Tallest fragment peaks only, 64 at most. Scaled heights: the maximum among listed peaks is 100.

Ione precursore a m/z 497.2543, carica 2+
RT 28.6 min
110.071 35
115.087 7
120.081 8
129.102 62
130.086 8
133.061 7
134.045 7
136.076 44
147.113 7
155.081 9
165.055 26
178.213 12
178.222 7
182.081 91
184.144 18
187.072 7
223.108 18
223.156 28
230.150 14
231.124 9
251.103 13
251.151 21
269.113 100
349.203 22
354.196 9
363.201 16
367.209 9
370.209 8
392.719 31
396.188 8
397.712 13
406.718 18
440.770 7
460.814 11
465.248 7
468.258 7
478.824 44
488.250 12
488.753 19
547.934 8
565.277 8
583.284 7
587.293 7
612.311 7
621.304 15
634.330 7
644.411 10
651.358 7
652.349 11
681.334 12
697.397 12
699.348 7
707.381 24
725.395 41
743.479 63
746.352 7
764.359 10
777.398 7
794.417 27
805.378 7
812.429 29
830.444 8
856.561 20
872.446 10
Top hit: TKHTSGLSY, 99%
Theoretical neutral mass: 992.4927 Da | Error: +1.3 ppm | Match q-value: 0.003 | Organism: Homo sapiens | Neutral mass: 992.494 Da
Peak labels:
182.081: y1 +Y
269.113: y2 +S
764.359: y7
230.150: b2 +TK
367.209: b3 +H
468.258: b4 +T
612.311: b6 +SG
725.395: b7 +L
363.201: b7^2+
812.429: b8 +S
406.718: b8^2+
251.103: y2-18
746.352: y7-18
349.203: b3-18
707.381: b7-18
354.196: b7-18^2+
794.417: b8-18
397.712: b8-18^2+
697.397: a7
488.250: p-18^2+
110.071: Imm-H
136.076: Imm-Y

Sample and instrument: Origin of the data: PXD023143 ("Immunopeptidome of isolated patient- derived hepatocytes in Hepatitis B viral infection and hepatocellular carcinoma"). Taxonomy: Homo sapiens. Experimental condition: extract: HLA-I bound peptides (immunoprecipitation). No protease was used to prepare these peptides. MS2 spectra: HCD, acquired on Orbitrap Fusion Lumos.